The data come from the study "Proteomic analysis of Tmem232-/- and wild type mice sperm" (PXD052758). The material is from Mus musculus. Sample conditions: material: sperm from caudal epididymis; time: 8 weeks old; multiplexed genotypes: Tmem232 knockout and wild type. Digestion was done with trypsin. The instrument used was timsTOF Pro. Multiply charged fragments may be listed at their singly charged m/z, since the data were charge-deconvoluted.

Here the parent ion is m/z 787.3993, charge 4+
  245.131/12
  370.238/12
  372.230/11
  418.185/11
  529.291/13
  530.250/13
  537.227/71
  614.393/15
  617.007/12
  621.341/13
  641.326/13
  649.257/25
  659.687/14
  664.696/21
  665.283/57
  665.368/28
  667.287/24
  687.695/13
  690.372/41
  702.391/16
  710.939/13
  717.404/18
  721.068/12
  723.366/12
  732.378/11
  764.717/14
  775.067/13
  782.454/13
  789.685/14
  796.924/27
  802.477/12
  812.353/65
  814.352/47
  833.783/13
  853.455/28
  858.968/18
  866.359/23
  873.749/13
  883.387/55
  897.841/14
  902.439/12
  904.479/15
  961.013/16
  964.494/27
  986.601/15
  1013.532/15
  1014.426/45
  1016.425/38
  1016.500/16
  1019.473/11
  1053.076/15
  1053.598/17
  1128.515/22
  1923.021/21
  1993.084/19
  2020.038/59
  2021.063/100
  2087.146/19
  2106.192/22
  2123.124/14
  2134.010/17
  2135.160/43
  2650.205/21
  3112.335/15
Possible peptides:
#1 TGVLAHLEEERDLKITDVIMAFQAMC(+57.02)R 0.90
Modifications: carbamidomethylation on C26
Precursor mass error: -1.3 ppm
Explained intensity: 29%
Backbone bonds with an ion: 9 of 26
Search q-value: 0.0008
Neutral mass: 3145.568 Da
Residues the ladder does not order: T1-A5, H6-L13, K14-D17, A24-R27
Matched peaks:
mz,ion
537.23,y4
665.28,y5
723.37,b13-H2O^2
732.38,b13^2
812.35,y6
866.36,y7-NH3
883.39,y7
902.44,y22^3
961.01,b17^2
1014.43,y8
2020.04,b18